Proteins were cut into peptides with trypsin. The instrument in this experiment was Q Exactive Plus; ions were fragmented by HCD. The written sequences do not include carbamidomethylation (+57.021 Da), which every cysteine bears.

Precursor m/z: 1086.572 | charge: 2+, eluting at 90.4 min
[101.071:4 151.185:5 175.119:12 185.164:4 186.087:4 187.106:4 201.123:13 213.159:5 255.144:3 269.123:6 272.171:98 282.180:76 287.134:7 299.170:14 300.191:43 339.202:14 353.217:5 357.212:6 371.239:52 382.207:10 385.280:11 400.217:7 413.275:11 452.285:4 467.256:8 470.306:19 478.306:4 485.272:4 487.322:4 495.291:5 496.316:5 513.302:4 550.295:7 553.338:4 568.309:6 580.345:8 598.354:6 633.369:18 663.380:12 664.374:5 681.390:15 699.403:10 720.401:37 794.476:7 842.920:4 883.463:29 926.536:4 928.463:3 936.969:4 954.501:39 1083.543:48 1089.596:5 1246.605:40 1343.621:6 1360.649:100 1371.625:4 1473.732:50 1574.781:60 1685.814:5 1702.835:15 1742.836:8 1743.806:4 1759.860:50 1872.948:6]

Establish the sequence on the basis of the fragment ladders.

From precursor m/z 1086.572 and charge 2+, the neutral mass comes to 2171.129 Da.

With water plus a proton (19.018) as the starting point, the y ladder from the C-terminus reads:
y1 175.119: +156.101 = R
y2 272.171: +97.052 = P
y3 371.239: +99.068 = V
y5 633.369: +262.130 = a gap, perhaps V + Y
y6 720.401: +87.032 = S
y7 883.463: +163.062 = Y
y8 954.501: +71.038 = A
y9 1083.543: +129.042 = E
y10 1246.605: +163.062 = Y
y11 1360.649: +114.044 = N
y12 1473.732: +113.083 = L/I
y13 1574.781: +101.049 = T
y15 1759.860: +185.079 = a gap, perhaps A + N, or G + Q
y16 1872.948: +113.088 = L/I
Going from the last y ion to the whole peptide (MH+): 299.19 = an unassigned stretch

b ladder, starting at 1.007 for a proton, read from the N-terminus:
b2 201.123: +200.116 = a gap, perhaps L/I + S, or T + V
b3 300.191: +99.068 = V
b4 413.275: +113.084 = L/I
b6 598.354: +185.079 = a gap, perhaps A + N, or G + Q
b7 699.403: +101.049 = T
b9 926.536: +227.133 = a gap, perhaps A + R, or L/I + N, or Q + V
b10 1089.596: +163.060 = Y
b? 1702.835: +613.239 = an unassigned stretch

Between the cleavages of b 1702.835 and y 633.369, by the precursor mass: 163.06 = Y
Between the cleavages of b 1702.835 and y 371.239, by the precursor mass: 99.07 = V

These steps get as far as [200.116 Da]VL[185.079 Da]TLNYEAYSYVVPR, leaving the gaps open. L is written for L/I.

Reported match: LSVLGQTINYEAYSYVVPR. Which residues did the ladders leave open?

LS weighs 200.116, for the gap of 200.116.
GQ weighs 185.080, for the gap of 185.079.
Calculated mass 2171.126 Da; observed 2171.129 Da.

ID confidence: 0.99
Explained peaks: 1360.649: y11 | 272.171: y2 | 282.180: b3-18 | 1574.781: y13 | 371.239: y3 | 1473.732: y12 | 1759.860: y15 | 1083.543: y9 | 300.191: b3 | 1246.605: y10 | 954.501: y8 | 720.401: y6 | 883.463: y7 | 633.369: y5 | 1702.835: b15 | 681.390: b7-18 | 299.170: internal LGQ | 201.123: b2 | 175.119: y1 | 413.275: b4 | 385.280: a4 | 699.403: b7 | 1742.836: y15-17 | 580.345: b6-18 | 400.217: internal LGQT | 287.134: internal GQT | 794.476: b8-18 | 598.354: b6 | 357.212: internal SVLG | 1343.621: y11-17 | 1872.948: y16 | 269.123: internal GQT-18 | 1685.814: b15-17 | 1089.596: b10 | 213.159: internal VL | 101.071: imm Q | 186.087: internal GQ | 452.285: b5-18 | 185.164: internal VL-28 | 926.536: b9 | 842.920: y14-18^2 | 187.106: internal SV | 936.969: y16^2 | 928.463: y16-17^2 | 255.144: y2-17